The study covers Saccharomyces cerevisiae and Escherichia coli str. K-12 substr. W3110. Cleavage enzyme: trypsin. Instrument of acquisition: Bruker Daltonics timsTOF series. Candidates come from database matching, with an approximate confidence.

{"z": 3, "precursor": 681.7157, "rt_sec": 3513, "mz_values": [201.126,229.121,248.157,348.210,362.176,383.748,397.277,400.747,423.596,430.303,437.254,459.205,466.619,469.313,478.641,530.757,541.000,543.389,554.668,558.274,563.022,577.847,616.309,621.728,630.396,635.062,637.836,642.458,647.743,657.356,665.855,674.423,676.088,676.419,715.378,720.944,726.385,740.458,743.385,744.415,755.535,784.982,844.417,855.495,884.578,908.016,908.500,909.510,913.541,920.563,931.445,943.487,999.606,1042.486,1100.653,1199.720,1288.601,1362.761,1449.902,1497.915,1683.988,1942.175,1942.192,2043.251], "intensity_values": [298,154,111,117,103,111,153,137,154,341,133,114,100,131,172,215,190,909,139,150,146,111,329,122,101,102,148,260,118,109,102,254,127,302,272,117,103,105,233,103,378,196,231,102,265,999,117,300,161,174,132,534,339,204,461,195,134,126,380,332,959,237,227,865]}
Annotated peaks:
- 201.13: a2
- 229.12: b2
- 397.28: int LVIA
- 430.30: y4
- 459.21: int TDEL
- 543.39: y5
- 642.46: y6
- 720.94: y13^2
- 740.46: y14-H2O^2
- 755.54: y7
- 784.98: y15^2
- 844.42: b8
- 884.58: y8
- 908.02: y17^2
- 943.49: b9
- 999.61: y9
- 1100.65: y10
- 1199.72: y11
- 1288.60: b12
- 1497.92: y14
- 1683.99: y16
Proposed sequence: DIMDAGKLVTDELVIALVK [99%]
Modifications: none
Chemical formula: C91H159N21O29S
Cleavages seen: 13 of 18
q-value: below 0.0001
Organism: Escherichia coli
Precursor neutral mass: 2042.125 Da